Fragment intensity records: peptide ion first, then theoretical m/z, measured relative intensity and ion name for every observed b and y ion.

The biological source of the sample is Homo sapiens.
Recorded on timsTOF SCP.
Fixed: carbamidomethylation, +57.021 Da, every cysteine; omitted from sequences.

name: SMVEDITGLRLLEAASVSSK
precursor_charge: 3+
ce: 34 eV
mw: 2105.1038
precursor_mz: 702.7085
masses: [447.19, 562.22, 578.31, 580.84, 716.41, 772.95, 894.99, 944.52]
heights: [999, 424, 395, 762, 546, 510, 647, 690]
annotation: ["b(4)", "b(5)", "y(6)", "y(11)(2+)", "y(14)(2+)", "y(15)(2+)", "y(17)(2+)", "y(18)(2+)"]

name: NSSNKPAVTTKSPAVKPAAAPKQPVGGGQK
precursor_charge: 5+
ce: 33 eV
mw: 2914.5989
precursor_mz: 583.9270
masses: [321.68, 332.19, 350.17, 385.71, 389.21, 403.16, 446.24, 498.29, 531.25, 533.80, 545.30, 569.32, 604.84, 608.32, 628.30, 642.36, 653.37, 656.85, 692.36, 699.34, 717.41, 741.90, 766.95, 770.42, 798.41, 854.47, 894.51, 898.51, 961.03, 995.56, 1000.51, 1066.60]
heights: [326, 364, 451, 236, 257, 340, 999, 232, 368, 323, 337, 624, 298, 270, 184, 666, 305, 378, 323, 375, 368, 173, 437, 284, 347, 454, 330, 343, 205, 173, 225, 232]
annotation: ["y(7)(2+)", "y(3)", "b(7)(2+)", "y(8)(2+)", "y(4)", "b(4)", "y(5)", "y(10)(2+)", "b(5)", "y(11)(2+)", "y(6)", "y(12)(2+)", "y(13)(2+)", "b(12)(2+)", "b(6)", "y(7)", "y(14)(2+)", "b(13)(2+)", "b(14)(2+)", "b(7)", "y(15)(2+)", "b(15)(2+)", "y(16)(2+)", "y(8)", "b(8)", "b(17)(2+)", "y(19)(2+)", "y(9)", "b(20)(2+)", "y(10)", "b(10)", "y(11)"]

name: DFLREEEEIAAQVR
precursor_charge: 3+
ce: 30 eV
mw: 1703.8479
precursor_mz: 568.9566
masses: [402.25, 473.28, 544.32, 657.40, 721.88, 786.45, 919.42, 1048.46]
heights: [756, 999, 416, 312, 624, 305, 361, 423]
annotation: ["y(3)", "y(4)", "y(5)", "y(6)", "y(12)(2+)", "y(7)", "b(7)", "b(8)"]

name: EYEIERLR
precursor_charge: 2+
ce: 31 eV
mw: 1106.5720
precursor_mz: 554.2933
masses: [288.20, 293.11, 422.16, 444.30, 535.24, 573.35, 686.43, 815.47, 820.38, 933.47]
heights: [543, 456, 251, 648, 333, 467, 999, 444, 666, 362]
annotation: ["y(2)", "b(2)", "b(3)", "y(3)", "b(4)", "y(4)", "y(5)", "y(6)", "b(6)", "b(7)"]